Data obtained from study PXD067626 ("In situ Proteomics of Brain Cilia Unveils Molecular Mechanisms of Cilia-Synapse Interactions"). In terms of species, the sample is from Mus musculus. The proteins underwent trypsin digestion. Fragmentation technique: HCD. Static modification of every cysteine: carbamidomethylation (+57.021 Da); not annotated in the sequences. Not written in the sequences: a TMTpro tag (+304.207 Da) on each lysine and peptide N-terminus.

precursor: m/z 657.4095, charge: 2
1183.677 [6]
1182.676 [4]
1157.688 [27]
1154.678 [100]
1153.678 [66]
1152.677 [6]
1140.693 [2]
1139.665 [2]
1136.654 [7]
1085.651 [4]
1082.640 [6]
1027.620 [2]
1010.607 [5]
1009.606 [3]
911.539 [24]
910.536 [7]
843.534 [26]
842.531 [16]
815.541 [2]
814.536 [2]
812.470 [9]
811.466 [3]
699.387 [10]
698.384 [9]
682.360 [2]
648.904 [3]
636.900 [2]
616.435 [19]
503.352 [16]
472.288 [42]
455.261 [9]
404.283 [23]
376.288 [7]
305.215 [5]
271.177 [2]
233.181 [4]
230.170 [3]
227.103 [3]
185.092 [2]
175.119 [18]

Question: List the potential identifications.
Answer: VVLPEPSIR, probability 99%

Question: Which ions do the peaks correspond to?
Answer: 175.119 y1, 472.288 y4, 698.384 y6, 811.466 y7, 910.536 y8, 404.283 b1, 503.352 b2, 616.435 b3, 842.531 b5, 271.177 y2-NH3, 455.261 y4-NH3, 376.288 a1, 814.536 a5, 305.215 tag ion

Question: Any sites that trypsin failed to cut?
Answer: None present.

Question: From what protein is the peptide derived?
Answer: G protein-coupled receptor kinase 3 (Grk3, Q3UYH7), residues 32 to 40.

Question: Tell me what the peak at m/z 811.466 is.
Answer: The ion y7 accounts for m/z 811.466: the last 7 residues (LPEPSIR), charge 1+.